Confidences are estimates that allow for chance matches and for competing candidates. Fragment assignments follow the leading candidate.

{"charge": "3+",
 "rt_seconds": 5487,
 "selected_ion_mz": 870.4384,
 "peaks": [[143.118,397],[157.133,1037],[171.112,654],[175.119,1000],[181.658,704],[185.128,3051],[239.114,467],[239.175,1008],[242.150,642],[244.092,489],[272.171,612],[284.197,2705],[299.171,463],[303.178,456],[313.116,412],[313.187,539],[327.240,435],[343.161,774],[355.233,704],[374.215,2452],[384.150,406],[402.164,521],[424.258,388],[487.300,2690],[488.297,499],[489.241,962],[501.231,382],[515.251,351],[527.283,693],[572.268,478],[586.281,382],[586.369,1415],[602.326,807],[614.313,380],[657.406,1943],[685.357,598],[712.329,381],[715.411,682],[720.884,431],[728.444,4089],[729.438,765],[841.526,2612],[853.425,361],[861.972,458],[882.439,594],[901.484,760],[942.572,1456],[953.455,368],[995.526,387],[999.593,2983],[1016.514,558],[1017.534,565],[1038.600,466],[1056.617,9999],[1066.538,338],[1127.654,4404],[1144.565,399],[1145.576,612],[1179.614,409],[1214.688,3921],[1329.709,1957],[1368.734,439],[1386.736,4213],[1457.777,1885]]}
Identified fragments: 175.119 y1, 374.215 y3, 489.241 y4, 602.326 y5, 715.411 y6, 901.484 y7, 1016.514 y8, 1144.565 y9, 239.114 b2, 1179.614 b12
Proposed sequence: THPGTTLTIAGEGTQQDWLIDQAR
Estimated probability: 90%
Error: +2.0 ppm
Matched intensity: 11%
Backbone bonds with an ion: 10 of 23
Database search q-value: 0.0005
Measured neutral mass: 2608.293 Da
Likely interfering peptide: IAVAGDSAGGTIAAVIAQR [z=2] - 185.128 b2, 284.197 b3, 303.178 y2, 355.233 b4, 487.300 y4, 527.283 b6, 586.369 y5, 614.313 b7, 657.406 y6, 685.357 b8, 728.444 y7, 841.526 y8, 942.572 y9, 999.593 y10, 1056.617 y11, 1127.654 y12, 1214.688 y13, 1329.709 y14, 1386.736 y15, 1457.777 y16

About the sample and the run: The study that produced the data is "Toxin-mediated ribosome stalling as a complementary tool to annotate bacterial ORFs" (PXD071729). The sample is from Mycobacterium tuberculosis H37Rv. Proteins were proteolysed with trypsin. Mass spectrometer: Orbitrap Eclipse.